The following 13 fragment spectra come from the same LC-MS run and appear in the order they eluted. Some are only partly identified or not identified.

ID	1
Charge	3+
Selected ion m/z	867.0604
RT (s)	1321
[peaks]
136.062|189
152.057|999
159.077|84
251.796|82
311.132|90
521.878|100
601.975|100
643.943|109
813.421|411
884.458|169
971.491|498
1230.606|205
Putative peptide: ASNTST[+79.9663]PTKGNTETSASASQTNHVK
Confidence: very low
Alternative assignments: ASNTS[+79.9663]TPTKGNTETSASASQTNHVK - very low; ASNT[+79.9663]STPTKGNTETSASASQTNHVK - very low; ASNTSTPT[+79.9663]KGNTETSASASQTNHVK - very low
The site of the modification is ambiguous.
Observed mass: 2598.159 Da
What each peak is (best match):
159.077	b2
813.421	y7
884.458	y8
971.491	y9
1230.606	y12

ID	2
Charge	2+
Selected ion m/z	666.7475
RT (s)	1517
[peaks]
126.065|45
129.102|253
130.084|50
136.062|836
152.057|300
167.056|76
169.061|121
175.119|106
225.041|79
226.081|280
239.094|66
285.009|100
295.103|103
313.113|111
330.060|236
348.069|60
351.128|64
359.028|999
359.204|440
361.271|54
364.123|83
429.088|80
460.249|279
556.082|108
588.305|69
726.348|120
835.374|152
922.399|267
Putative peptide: [+42.0106]-S[+79.9663]GGSSC[+57.0215]SQTPSR
Confidence: high
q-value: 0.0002; From protein: Eukaryotic translation initiation factor 4E-binding protein 1 (EIF4EBP1, Q13541); Species: Homo sapiens; Observed mass: 1331.480 Da; Order not shown by the fragments: S1-S4, C6-S7, P10-S11
What each peak is:
169.061	b2-H3PO4
175.119	y1
226.081	b3-H3PO4
313.113	b4-H3PO4
359.204	y3
460.249	y4
588.305	y5
835.374	y7
922.399	y8

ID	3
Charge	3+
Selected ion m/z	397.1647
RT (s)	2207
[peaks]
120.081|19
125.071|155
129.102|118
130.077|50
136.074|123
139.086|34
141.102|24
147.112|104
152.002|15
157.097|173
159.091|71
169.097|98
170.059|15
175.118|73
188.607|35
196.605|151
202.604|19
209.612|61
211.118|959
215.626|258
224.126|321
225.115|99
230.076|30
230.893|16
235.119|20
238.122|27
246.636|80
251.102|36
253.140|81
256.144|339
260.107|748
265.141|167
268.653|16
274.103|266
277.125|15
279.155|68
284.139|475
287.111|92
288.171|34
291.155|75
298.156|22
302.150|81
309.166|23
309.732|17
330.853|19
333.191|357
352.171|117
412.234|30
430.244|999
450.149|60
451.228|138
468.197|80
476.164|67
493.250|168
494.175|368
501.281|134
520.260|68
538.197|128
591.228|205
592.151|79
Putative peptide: S[+79.9663]RTS[+79.9663]PAPWK
Confidence: low
Alternative assignments: SRT[+79.9663]S[+79.9663]PAPWK - very low; S[+79.9663]RT[+79.9663]SPAPWK - very low
The site of the modification is ambiguous.
From protein: Serine/arginine repetitive matrix protein 2 (SRRM2, Q9UQ35); Species: Homo sapiens; Observed mass: 1188.472 Da
What each peak is (best match):
129.102	y1-H2O
147.112	y1
159.091	imm W
215.626	y3++
291.155	y5-NH3++
333.191	y2
412.234	y3-H2O
430.244	y3
494.175	b4-H3PO4
501.281	y4
591.228	b5-H3PO4
592.151	b4

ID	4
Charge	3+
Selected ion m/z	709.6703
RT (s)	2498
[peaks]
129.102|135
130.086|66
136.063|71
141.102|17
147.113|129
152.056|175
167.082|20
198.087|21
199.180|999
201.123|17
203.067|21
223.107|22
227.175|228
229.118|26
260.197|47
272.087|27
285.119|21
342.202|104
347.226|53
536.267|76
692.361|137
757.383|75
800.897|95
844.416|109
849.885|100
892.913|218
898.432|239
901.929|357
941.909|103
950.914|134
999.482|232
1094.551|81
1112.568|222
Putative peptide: LIDSSGSASVLTHS[+79.9663]SSGNSLK
Confidence: low
Alternative assignments: LIDSSGSASVLTHSS[+79.9663]SGNSLK - very low; LIDSSGSASVLTHSSS[+79.9663]GNSLK - very low; LIDSSGSASVLT[+79.9663]HSSSGNSLK - very low
The site of the modification is ambiguous.
From protein: Oxysterol-binding protein-related protein 9 (OSBPL9, Q96SU4); Species: Homo sapiens; Observed mass: 2125.989 Da
What each peak is (best match):
129.102	y1-H2O
130.086	y1-NH3
147.113	y1
199.180	a2
201.123	internal SL
203.067	internal DS
227.175	b2
229.118	internal ID
260.197	y2
342.202	b3
347.226	y3
692.361	y7
757.383	y16-H3PO4++
800.897	y17-H3PO4++
844.416	y18-H3PO4++
849.885	y17++
898.432	y9-H3PO4
901.929	y19-H3PO4++
941.909	y19-H2O++
950.914	y19++
999.482	y10-H3PO4
1112.568	y11-H3PO4

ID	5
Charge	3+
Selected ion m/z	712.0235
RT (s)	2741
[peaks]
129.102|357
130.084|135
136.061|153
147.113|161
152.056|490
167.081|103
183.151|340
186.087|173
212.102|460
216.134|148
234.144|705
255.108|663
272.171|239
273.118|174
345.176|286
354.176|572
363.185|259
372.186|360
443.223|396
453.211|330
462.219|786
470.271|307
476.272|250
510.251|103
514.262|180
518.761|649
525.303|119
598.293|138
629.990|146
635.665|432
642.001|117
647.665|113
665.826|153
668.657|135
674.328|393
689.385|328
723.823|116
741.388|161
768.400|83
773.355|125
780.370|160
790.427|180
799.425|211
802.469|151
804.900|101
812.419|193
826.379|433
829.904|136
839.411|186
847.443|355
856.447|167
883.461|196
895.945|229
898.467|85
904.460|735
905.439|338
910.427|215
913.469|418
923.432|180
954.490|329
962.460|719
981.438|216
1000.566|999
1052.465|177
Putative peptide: LPNNSSRPST[+79.9663]PTINVLESK
Confidence: low
Alternative assignments: LPNNSSRPS[+79.9663]TPTINVLESK - very low; LPNNSS[+79.9663]RPSTPTINVLESK - very low
The site of the modification is ambiguous.
From protein: Histone-lysine N-methyltransferase EZH2 (EZH2, Q15910); Species: Homo sapiens; Observed mass: 2133.049 Da
What each peak is (best match):
129.102	y1-H2O
130.084	y1-NH3
147.113	y1
183.151	a2
216.134	y2-H2O
234.144	y2
345.176	y3-H2O
363.185	y3
476.272	y4
518.761	b10-H3PO4++
525.303	internal PTINV
674.328	y12-H2O++
689.385	y6
780.370	b14++
799.425	y15-H3PO4++
802.469	y7
804.900	y14++
829.904	b15++
839.411	y15-H2O++
856.447	y16-H3PO4++
905.439	y16++
913.469	y17-H3PO4++
962.460	y17++
1000.566	y9

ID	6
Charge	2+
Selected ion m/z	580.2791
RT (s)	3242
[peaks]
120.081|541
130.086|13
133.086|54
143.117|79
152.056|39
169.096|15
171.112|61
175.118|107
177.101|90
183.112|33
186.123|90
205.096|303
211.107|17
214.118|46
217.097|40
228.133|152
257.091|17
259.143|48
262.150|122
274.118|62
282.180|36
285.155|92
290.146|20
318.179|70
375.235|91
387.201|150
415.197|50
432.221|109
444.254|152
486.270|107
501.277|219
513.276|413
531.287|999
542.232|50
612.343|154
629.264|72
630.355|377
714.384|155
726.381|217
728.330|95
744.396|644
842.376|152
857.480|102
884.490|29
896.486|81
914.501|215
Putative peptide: FGLNVSS[+79.9663]ISR
Confidence: very high
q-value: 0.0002; From protein: SAP domain-containing ribonucleoprotein (SARNP, P82979); Species: Homo sapiens; Observed mass: 1158.544 Da; Order not shown by the fragments: F1-G2
What each peak is:
120.081	imm F
143.117	internal GL-CO
171.112	internal GL
175.118	y1
177.101	a2
186.123	internal NV-CO
205.096	b2
214.118	internal NV
228.133	internal LN
262.150	y2
285.155	internal GLN
318.179	b3
375.235	y3
415.197	b4-NH3
432.221	b4
444.254	y4-H3PO4
513.276	b5-H2O
531.287	b5
542.232	y4
629.264	y5
630.355	y6-H3PO4
728.330	y6
744.396	y7-H3PO4
842.376	y7
857.480	y8-H3PO4
914.501	y9-H3PO4

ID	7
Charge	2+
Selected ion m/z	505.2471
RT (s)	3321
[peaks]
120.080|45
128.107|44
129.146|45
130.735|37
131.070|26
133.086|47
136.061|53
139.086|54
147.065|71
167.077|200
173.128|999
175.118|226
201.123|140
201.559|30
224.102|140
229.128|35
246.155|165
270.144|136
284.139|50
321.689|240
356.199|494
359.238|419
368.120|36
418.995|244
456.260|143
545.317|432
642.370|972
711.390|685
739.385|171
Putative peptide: SIS[+79.9663]PWLAR
Confidence: very high
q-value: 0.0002; From protein: Zinc finger and BTB domain-containing protein 46 (ZBTB46, Q86UZ6); Species: Homo sapiens; Observed mass: 1008.480 Da; Order not shown by the fragments: S1-I2
What each peak is:
173.128	a2
175.118	y1
201.123	b2
229.128	y2-NH3
246.155	y2
270.144	b3-H3PO4
284.139	internal PW
321.689	y5++
356.199	y6-H3PO4++
359.238	y3
368.120	b3
456.260	parent-H3PO4++
545.317	y4
642.370	y5
711.390	y6-H3PO4

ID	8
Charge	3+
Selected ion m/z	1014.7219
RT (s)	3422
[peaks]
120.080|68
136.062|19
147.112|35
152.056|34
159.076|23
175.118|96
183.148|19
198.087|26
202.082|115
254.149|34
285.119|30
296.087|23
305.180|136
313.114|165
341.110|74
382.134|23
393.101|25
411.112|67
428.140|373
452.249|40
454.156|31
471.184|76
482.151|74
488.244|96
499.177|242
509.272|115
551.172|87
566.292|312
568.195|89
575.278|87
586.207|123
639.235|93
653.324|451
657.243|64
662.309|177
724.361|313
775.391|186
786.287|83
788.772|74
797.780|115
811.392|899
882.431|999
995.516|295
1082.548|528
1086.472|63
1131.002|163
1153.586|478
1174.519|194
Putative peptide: DS[+79.9663]QDASAEQS[+79.9663]DHDDEVASLASASGGFGTK
Confidence: very high
From protein: Enhancer of mRNA-decapping protein 4 (EDC4, Q6P2E9); Species: Homo sapiens; Observed mass: 3041.144 Da; Order not shown by the fragments: D1-V16, G27-T28
What each peak is:
120.080	imm F
147.112	y1
159.076	internal AS
202.082	internal SGG
305.180	y3
313.114	b3-H3PO4
428.140	b4-H3PO4
452.249	y4
499.177	b5-H3PO4
509.272	y5
566.292	y6
586.207	b6-H3PO4
653.324	y7
657.243	b7-H3PO4
724.361	y8
786.287	b8-H3PO4
811.392	y9
882.431	y10
995.516	y11
1082.548	y12
1131.002	y23-H3PO4++
1153.586	y13
1174.519	y24-H3PO4++

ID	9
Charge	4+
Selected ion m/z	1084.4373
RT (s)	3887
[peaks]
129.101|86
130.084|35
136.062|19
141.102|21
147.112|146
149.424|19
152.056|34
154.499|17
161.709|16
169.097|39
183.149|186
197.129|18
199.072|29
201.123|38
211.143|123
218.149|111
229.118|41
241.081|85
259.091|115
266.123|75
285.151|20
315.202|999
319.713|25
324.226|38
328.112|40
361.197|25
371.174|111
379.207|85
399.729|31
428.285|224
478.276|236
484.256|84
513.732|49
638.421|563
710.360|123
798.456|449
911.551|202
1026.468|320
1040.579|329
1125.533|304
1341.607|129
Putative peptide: HQIVTMSNDVSEEES[+79.9663]EEEEEDS[+79.9663]DEEEVELC[+57.0215]PILPAK
Confidence: moderate
Alternative assignments: HQIVTMSNDVS[+79.9663]EEES[+79.9663]EEEEEDSDEEEVELC[+57.0215]PILPAK - very low; HQIVTMSNDVS[+79.9663]EEESEEEEEDS[+79.9663]DEEEVELC[+57.0215]PILPAK - very low
The site of the modification is ambiguous.
From protein: Nucleoplasmin-3 (NPM3, O75607); Species: Homo sapiens; Observed mass: 4333.720 Da
What each peak is (best match):
129.101	y1-H2O
130.084	y1-NH3
141.102	internal PA-CO
147.112	y1
169.097	internal PA
183.149	internal PI-CO
201.123	y2-NH3
211.143	internal PI
218.149	y2
229.118	internal EV
241.081	internal EE-H2O
259.091	internal EE
266.123	b2
315.202	y3
319.713	y6++
324.226	internal PIL
361.197	b3-H2O
371.174	internal LC[+57.0215]P
379.207	b3
399.729	y7++
428.285	y4
478.276	b4
484.256	internal LC[+57.0215]PI
513.732	b9++
638.421	y6
710.360	b6
798.456	y7
1026.468	b9
1040.579	y9
1125.533	b10
1341.607	b12

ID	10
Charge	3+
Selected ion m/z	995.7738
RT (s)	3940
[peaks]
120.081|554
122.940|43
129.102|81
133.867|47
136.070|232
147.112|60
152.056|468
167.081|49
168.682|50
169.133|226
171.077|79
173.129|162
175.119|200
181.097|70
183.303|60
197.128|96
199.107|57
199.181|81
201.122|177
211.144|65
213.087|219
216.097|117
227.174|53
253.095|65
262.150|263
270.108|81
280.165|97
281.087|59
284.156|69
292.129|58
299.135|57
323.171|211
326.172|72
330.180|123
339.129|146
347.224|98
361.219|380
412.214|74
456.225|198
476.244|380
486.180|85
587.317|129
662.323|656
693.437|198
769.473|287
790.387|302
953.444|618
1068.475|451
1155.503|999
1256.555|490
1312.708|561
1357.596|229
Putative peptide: SIFS[+79.9663]GIGSTAEPVSQSTTSDYQWDVSR
Confidence: very low
Alternative assignments: SIFSGIGSTAEPVS[+79.9663]QSTTSDYQWDVSR - very low; SIFSGIGSTAEPVSQS[+79.9663]TTSDYQWDVSR - very low; SIFSGIGS[+79.9663]TAEPVSQSTTSDYQWDVSR - very low
The site of the modification is ambiguous.
Observed mass: 2984.300 Da
What each peak is (best match):
120.081	imm F
169.133	internal PV-CO
173.129	a2
175.119	y1
197.128	internal PV
201.122	b2
216.097	internal SQ
262.150	y2
292.129	internal YQ
326.172	internal EPV
330.180	b3-H2O
361.219	y3
476.244	y4
587.317	b6-H3PO4
662.323	y5
790.387	y6
953.444	y7
1068.475	y8
1155.503	y9
1256.555	y10
1357.596	y11

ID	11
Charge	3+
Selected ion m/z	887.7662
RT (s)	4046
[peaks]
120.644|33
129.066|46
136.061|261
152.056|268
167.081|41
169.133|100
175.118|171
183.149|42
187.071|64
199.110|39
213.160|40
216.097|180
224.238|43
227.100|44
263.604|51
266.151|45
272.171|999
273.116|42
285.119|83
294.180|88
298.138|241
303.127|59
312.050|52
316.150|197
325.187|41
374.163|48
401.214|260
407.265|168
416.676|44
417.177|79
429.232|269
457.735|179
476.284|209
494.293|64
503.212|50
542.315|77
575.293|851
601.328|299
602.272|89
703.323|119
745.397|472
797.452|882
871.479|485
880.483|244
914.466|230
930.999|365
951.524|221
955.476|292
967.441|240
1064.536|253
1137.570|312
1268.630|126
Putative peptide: TNSAEVTPPVLSVMGEAT[+79.9663]PVSIEPR
Confidence: very high
From protein: Mitotic deacetylase-associated SANT domain protein (MIDEAS, Q6PJG2); Species: Homo sapiens; Observed mass: 2660.277 Da; Order not shown by the fragments: T1-N2, P8-T18, P19-V20, S21-I22
What each peak is:
175.118	y1
187.071	internal GE
213.160	internal VL
216.097	b2
227.100	internal EP
272.171	y2
273.116	internal NSA
285.119	b3-H2O
294.180	internal PPV
303.127	b3
374.163	b4
401.214	y3
407.265	internal PPVL
417.177	internal VMGE
429.232	internal VSIE
494.293	internal PPVLS
503.212	b5
601.328	y5
602.272	b6
703.323	b7
797.452	y7
880.483	y8-H3PO4
930.999	y18-H3PO4++
951.524	y9-H3PO4
1137.570	y11-H3PO4
1268.630	y12-H3PO4

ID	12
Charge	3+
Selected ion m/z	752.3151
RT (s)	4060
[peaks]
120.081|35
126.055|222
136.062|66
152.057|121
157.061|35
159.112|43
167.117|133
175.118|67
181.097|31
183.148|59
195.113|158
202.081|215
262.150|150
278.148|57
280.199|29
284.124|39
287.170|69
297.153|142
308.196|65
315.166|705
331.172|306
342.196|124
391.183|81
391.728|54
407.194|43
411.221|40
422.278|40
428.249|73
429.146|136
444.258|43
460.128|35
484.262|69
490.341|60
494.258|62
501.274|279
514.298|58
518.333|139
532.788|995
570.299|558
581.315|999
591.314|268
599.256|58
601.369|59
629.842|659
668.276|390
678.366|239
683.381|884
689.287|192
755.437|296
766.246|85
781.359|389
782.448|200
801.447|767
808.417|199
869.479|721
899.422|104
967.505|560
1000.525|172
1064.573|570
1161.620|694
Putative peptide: NSLLAGGDDDTMSVIS[+79.9663]GIS[+79.9663]SR
Confidence: high
Alternative assignments: NSLLAGGDDDTMSVIS[+79.9663]GISS[+79.9663]R - very low
The site of the modification is ambiguous.
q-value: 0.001; From protein: Cohesin subunit SA-2 (STAG2, Q8N3U4); Species: Homo sapiens; Observed mass: 2253.923 Da; Order not shown by the fragments: N1-S2, A5-I15, G17-I18
What each peak is (best match):
175.118	y1
202.081	b2
262.150	y2
287.170	a3
297.153	b3-H2O
315.166	b3
331.172	y3-H3PO4
391.183	y7-H3PO4++
411.221	b4-NH3
428.249	b4
429.146	y3
444.258	y4-H3PO4
501.274	y5-H3PO4
599.256	y5
668.276	y6-H3PO4
766.246	y6
781.359	y7-H3PO4

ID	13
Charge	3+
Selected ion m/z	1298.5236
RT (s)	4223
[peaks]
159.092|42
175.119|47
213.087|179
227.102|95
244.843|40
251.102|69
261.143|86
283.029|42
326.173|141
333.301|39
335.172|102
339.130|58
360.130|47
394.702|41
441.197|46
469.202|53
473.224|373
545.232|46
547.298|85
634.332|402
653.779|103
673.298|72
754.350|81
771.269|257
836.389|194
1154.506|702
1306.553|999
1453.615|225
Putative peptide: DYS[+79.9663]PGDS[+79.9663]PPGTPPASPPSSAWQTFPEEDSDSPQFR
Confidence: very low
Alternative assignments: DYSPGDS[+79.9663]PPGT[+79.9663]PPASPPSSAWQTFPEEDSDSPQFR - very low; DYSPGDS[+79.9663]PPGTPPAS[+79.9663]PPSSAWQTFPEEDSDSPQFR - very low; DYS[+79.9663]PGDSPPGT[+79.9663]PPASPPSSAWQTFPEEDSDSPQFR - very low
The site of the modification is ambiguous.
Observed mass: 3892.549 Da
What each peak is (best match):
159.092	imm W
175.119	y1
227.102	internal PE
251.102	a2
547.298	y4
634.332	y5
653.779	y11++
836.389	y7
1154.506	y20++
1306.553	y11
1453.615	y12

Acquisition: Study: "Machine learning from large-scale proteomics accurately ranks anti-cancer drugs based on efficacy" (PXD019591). organism=Homo sapiens. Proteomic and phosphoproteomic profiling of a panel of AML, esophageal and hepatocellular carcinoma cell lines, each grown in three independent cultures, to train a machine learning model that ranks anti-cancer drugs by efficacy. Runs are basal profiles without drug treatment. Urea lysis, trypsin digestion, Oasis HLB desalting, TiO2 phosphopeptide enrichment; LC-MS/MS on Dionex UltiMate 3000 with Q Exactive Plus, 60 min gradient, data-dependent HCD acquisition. The sample: material: cancer cell line. Digested with trypsin. Acquired on Q Exactive Plus.